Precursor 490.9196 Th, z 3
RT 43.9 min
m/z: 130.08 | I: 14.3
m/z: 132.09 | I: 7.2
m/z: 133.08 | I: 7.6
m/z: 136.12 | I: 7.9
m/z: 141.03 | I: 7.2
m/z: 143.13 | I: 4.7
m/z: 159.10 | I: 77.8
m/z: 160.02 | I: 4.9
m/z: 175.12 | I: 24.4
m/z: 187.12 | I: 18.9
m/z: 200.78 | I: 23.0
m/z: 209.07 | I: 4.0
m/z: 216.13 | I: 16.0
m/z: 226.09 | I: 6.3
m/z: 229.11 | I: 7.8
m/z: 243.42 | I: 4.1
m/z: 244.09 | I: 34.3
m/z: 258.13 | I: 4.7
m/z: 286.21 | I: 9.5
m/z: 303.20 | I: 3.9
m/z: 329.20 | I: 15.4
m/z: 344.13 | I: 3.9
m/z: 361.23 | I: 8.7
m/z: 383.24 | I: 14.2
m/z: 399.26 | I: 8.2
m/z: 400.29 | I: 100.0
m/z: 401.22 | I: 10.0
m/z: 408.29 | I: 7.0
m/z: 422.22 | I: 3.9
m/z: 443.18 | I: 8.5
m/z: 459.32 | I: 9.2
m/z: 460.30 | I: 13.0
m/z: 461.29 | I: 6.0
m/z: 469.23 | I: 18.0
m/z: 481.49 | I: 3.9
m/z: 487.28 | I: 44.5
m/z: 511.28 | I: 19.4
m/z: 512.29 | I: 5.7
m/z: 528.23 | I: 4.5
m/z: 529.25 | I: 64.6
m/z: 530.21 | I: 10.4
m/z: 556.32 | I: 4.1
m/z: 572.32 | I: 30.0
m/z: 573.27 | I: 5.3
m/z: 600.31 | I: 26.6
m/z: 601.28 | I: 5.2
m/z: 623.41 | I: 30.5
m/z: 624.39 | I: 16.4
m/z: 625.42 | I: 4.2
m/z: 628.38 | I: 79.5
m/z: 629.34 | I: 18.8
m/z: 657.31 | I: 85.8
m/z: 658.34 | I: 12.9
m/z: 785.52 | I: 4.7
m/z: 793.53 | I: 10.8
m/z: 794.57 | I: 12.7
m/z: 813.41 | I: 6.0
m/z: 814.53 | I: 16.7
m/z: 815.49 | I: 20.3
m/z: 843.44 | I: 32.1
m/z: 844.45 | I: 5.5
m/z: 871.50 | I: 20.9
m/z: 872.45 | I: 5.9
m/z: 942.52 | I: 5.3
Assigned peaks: y1 175.12, y2 303.20, y3 400.29, y3++ 200.78, y4 529.25, y5 628.38, y6 814.53, y7 871.50, b3 329.20, b5 487.28, b5++ 244.09, b6 600.31, b7 657.31, b8 843.44, b8++ 422.22, b9 942.52, y2-NH3 286.21, y3-NH3 383.24, y4-H2O 511.28, b5-H2O 469.23, imm W 159.10, y3 isotope 401.22, y4 isotope 530.21, b6 isotope 601.28, b7 isotope 658.34, b8 isotope 844.45, y7 isotope 872.45
Proposed peptide: RGDGTIGWVEPQR
Match probability: 99%
PTMs: none
Elemental formula: C63H99N21O20
Theoretical neutral mass: 1469.7375 Da
Explained intensity: 68%
Observed mass: 1469.737 Da
Residues whose order the peaks leave open: R1-D3, G4-T5

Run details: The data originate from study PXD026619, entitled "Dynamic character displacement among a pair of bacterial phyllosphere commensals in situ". Species listed for the study: Rhizobium sp. Leaf68 and Sphingomonas sp. Leaf257. enzyme=trypsin. Instrument: Orbitrap Fusion, HCD. Fragment m/z values are accurate only to about 0.5.